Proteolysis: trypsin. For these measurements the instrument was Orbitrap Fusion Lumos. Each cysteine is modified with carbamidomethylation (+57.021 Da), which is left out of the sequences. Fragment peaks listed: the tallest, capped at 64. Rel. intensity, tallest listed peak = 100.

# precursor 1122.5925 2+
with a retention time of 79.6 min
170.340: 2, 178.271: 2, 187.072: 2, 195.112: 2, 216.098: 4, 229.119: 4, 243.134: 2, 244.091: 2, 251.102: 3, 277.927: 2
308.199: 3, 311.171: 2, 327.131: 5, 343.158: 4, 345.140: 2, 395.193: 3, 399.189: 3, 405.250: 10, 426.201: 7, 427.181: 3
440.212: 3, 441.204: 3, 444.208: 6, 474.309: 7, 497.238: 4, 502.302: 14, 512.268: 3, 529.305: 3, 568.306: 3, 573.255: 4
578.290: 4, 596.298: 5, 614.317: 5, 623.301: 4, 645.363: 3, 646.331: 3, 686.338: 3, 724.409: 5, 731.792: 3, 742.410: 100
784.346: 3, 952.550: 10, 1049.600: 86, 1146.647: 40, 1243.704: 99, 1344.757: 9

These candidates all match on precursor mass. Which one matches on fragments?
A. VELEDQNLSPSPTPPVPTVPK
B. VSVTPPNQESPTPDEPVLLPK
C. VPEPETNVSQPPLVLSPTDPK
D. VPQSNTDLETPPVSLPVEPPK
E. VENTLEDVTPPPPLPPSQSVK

The answer is VENTLEDVTPPPPLPPSQSVK, option E.

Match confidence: 99%
Annotated peaks: internal PP (195.112), internal NT (216.098), b2 (229.119), internal LE (243.134), internal EN (244.091), internal PPL (308.199), internal ENT-H2O (327.131), b3 (343.158), internal ENT (345.140), internal PPPL (405.250), b4-H2O (426.201), b4-NH3 (427.181), b4 (444.208), internal PPSQS (497.238), internal PPPPL (502.302), y6 (645.363), b6 (686.338), y7-H2O (724.409), y7 (742.410), b7-NH3 (784.346), y9 (952.550), y10 (1049.600), y11 (1146.647), y12 (1243.704), y13 (1344.757)